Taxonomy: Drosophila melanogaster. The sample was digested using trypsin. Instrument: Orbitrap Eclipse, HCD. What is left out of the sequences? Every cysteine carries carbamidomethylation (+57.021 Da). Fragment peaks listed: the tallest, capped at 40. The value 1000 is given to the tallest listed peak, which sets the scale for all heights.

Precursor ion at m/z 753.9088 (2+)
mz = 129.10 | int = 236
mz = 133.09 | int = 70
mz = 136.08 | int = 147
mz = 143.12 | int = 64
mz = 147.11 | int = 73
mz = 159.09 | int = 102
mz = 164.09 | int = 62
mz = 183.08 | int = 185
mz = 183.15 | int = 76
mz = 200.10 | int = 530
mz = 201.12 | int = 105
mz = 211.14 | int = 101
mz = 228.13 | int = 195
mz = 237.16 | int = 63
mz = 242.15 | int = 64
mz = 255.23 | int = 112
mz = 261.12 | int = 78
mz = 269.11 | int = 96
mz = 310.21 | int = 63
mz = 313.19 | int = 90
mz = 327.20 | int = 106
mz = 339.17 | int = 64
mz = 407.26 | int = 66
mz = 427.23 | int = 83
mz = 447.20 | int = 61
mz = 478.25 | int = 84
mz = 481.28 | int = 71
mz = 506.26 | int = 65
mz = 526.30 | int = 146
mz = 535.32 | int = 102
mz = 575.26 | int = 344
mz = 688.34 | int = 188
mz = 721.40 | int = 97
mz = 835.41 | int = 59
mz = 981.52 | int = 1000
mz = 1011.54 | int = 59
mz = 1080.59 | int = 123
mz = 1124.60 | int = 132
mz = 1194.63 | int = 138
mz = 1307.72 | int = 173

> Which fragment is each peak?
129.10 y1-H2O, 136.08 Y immonium, 147.11 y1, 159.09 W immonium, 183.08 b2-NH3, 200.10 b2, 228.13 int. LN, 242.15 int. QL, 261.12 int. PY, 313.19 b3, 327.20 int. LNV, 407.26 y3, 427.23 b4, 447.20 int. PYW, 526.30 b5, 535.32 y4, 575.26 int. PYWQ, 688.34 int. PYWQI, 721.40 y5, 835.41 int. PYWQIF, 981.52 y7, 1080.59 y8, 1194.63 y9, 1307.72 y10

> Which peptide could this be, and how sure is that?
AQLNVPYWQIFK 0.99

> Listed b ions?
b2, b3, b4 and b5.